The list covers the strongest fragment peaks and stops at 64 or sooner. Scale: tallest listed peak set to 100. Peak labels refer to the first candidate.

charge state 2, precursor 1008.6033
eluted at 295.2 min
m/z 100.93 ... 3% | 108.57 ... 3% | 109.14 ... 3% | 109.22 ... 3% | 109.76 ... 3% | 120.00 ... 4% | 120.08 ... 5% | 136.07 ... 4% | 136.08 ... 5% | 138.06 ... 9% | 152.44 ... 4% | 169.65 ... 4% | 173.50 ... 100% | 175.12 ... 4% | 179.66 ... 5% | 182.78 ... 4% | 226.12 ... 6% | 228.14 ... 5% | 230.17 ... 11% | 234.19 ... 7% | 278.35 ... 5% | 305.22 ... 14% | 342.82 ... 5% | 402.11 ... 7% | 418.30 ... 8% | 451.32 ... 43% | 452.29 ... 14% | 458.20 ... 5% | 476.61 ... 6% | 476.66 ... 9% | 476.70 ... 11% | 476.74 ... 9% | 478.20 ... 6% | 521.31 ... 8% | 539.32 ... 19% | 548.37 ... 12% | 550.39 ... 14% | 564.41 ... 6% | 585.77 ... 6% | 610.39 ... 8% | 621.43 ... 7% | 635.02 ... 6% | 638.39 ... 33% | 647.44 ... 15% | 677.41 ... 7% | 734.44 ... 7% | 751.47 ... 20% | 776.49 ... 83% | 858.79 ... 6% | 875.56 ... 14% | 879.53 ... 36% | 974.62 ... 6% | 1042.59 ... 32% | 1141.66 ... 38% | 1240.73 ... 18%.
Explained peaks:
  120.08 F immonium
  136.08 Y immonium
  305.22 cleaved tag
  451.32 y1
  452.29 b1
  521.31 b2-H2O
  539.32 b2
  550.39 y2
  610.39 a3
  638.39 b3
  751.47 b4
  776.49 y4
  875.56 y5
  879.53 b5
  974.62 y6
  1042.59 b6
  1141.66 b7
  1240.73 b8
Call: [TMTpro]-FSVLQYVVPEVK[TMTpro]
Reliability: 0.99
Modifications: a TMTpro tag on the N-terminus and a TMTpro tag on K12
Theoretical neutral mass: 2015.1952 Da
Backbone bonds with an ion: 10 of 11
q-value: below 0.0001
Observed mass: 2015.192 Da
Residues whose order the peaks leave open: P9-E10

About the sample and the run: Derived from Mus musculus. Digestion enzyme: trypsin. The spectra come from Orbitrap Fusion, and fragmentation was by HCD.